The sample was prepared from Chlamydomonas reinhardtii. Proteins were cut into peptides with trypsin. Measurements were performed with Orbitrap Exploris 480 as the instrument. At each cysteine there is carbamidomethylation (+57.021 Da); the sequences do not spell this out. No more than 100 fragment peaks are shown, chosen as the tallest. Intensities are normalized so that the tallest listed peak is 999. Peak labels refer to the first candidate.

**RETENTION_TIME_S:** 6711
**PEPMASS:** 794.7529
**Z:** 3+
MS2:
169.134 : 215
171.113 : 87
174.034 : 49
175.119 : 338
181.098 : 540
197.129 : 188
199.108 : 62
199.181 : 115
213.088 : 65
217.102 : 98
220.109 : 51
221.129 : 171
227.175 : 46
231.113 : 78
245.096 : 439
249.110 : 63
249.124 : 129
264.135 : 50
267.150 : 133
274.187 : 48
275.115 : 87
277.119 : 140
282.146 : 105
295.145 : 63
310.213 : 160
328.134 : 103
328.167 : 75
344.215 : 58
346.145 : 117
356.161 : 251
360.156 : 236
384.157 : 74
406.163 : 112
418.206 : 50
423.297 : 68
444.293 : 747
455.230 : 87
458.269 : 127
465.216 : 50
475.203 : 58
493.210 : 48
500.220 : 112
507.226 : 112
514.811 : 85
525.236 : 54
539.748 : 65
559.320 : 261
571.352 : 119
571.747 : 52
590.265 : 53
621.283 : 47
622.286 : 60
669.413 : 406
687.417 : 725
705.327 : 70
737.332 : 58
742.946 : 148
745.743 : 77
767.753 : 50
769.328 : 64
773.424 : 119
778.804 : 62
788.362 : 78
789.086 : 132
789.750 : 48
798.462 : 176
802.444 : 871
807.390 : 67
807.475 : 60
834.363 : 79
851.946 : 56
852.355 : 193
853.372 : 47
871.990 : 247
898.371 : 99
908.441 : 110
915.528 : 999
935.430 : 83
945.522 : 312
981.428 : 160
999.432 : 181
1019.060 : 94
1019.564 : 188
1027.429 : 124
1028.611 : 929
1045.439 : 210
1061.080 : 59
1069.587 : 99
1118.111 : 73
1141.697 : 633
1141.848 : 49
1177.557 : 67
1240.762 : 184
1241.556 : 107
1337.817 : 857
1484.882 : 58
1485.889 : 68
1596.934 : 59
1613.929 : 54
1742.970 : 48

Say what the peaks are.
175.119: y1 +R
274.187: y2 +V
444.293: y4 +GI
559.320: y5 +D
687.417: y6 +K
344.215: y6 2+
802.444: y7 +D
915.528: y8 +L
458.269: y8 2+
1028.611: y9 +L
514.811: y9 2+
1141.697: y10 +L
571.352: y10 2+
1240.762: y11 +V
1337.817: y12 +P
669.413: y12 2+
1484.882: y13 +F
742.946: y13 2+
1613.929: y14 +T[+27.9949]
807.475: y14 2+
1742.970: y15 +E
871.990: y15 2+
945.522: y16 2+ +F
1019.060: y17 2+ +F
1069.587: y18 2+ +T
1118.111: y19 2+ +P
745.743: y19 3+
245.096: b2 +M[+15.9949]P
346.145: b3 +T
493.210: b4 +F
769.328: b6 +FE
898.371: b7 +T[+27.9949]
1045.439: b8 +F
1241.556: b10 +PV
798.462: y14-H2O 2+
1061.080: y18-NH3 2+
181.098: b2-CH4SO
282.146: b3-CH4SO
328.134: b3-H2O
475.203: b4-H2O
705.327: b6-CH4SO
1027.429: b8-H2O
1177.557: b10-CH4SO
217.102: a2
465.216: a4
773.424: precursor-CH4SO 3+
789.086: precursor-NH3 3+
169.134: PV-CO internal
171.113: GI internal
197.129: PV internal
199.108: PT internal
199.181: LL-CO internal
221.129: TF-CO internal
227.175: LL internal
231.113: TF-H2O internal
249.124: TF internal
267.150: FF-CO internal
277.119: FE internal
295.145: FF internal
310.213: PVL internal
406.163: FET[+27.9949] internal
423.297: PVLL internal
525.236: TFFE internal
622.286: PTFFE internal
1019.564: y17 2+ isotope
1485.889: y13 isotope

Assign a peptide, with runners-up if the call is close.
M[+15.9949]PTFFET[+27.9949]FPVLLLDKDGIVR 90%